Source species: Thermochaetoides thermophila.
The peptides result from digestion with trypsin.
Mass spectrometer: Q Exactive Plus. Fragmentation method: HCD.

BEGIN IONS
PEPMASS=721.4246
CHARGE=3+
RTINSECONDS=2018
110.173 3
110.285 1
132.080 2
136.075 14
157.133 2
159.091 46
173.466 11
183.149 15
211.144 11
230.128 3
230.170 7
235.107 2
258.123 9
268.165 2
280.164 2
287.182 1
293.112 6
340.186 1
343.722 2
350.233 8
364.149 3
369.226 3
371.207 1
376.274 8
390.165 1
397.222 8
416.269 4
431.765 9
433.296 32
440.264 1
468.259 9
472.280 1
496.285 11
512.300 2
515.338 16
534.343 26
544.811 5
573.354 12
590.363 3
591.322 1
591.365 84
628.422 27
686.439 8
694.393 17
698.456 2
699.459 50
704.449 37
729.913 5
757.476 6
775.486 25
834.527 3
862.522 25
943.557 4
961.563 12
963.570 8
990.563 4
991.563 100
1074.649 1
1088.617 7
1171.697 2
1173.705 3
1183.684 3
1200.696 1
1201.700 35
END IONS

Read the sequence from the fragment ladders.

For the precursor at m/z 721.4246 in charge state 3+, the neutral mass is 2161.252 Da.

y series, read from the C-terminus, starting from water plus a proton (19.018):
y1 376.274: +357.256 = K(+229.16)
y2 433.296: +57.022 = G
y3 534.343: +101.047 = T
y4 591.365: +57.022 = G
y5 704.449: +113.084 = L/I
y6 775.486: +71.037 = A
y7 961.563: +186.077 = W
y8 1074.649: +113.086 = L/I
y9 1171.697: +97.048 = P
Remainder from the last y ion to MH+: 990.56 = an unassigned stretch

The b ladder begins at 1.007 (a proton) and is read from the N-terminus:
b ion 416.269: +415.262 = maybe W, or S + V, after taking off the terminal +229.16; order not shown
b ion 515.338: +99.069 = V
b ion 628.422: +113.084 = L/I
b ion 699.459: +71.037 = A
b ion 862.522: +163.063 = Y
b ion 991.563: +129.041 = E
b ion 1088.617: +97.054 = P
b ion 1201.700: +113.083 = L/I

These singly charged ions give only part of the sequence: [415.262]VLAYEPLWALGTGK(tmt). Each L may be isoleucine.

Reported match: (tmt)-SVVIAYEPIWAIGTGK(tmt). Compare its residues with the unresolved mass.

Gap 415.262 -> (tmt)-SV (415.263)
Calculated mass 2161.255 Da; observed 2161.252 Da.

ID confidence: 99%
Annotation: 136.075 (immonium Y), 159.091 (immonium W), 183.149 (internal-PI-CO), 211.144 (internal-PI), 230.128 (internal-WA-CO), 230.170 (cleaved tag), 235.107 (internal-AY), 258.123 (internal-WA), 287.182 (y4-H2O++), 293.112 (internal-YE), 340.186 (internal-EPI), 343.722 (y5-H2O++), 364.149 (internal-AYE), 371.207 (internal-IWA), 376.274 (y1), 390.165 (internal-YEP), 397.222 (internal-PIW), 416.269 (b2), 433.296 (y2), 468.259 (internal-PIWA), 472.280 (y7-H2O++), 515.338 (b3), 534.343 (y3), 573.354 (y4-H2O), 591.365 (y4), 628.422 (b4), 686.439 (y5-H2O), 699.459 (b5), 704.449 (y5), 757.476 (y6-H2O), 775.486 (y6), 834.527 (a6), 862.522 (b6), 943.557 (y7-H2O), 961.563 (y7), 963.570 (a7), 991.563 (b7), 1074.649 (y8), 1088.617 (b8), 1171.697 (y9), 1173.705 (a9), 1183.684 (b9-H2O), 1201.700 (b9)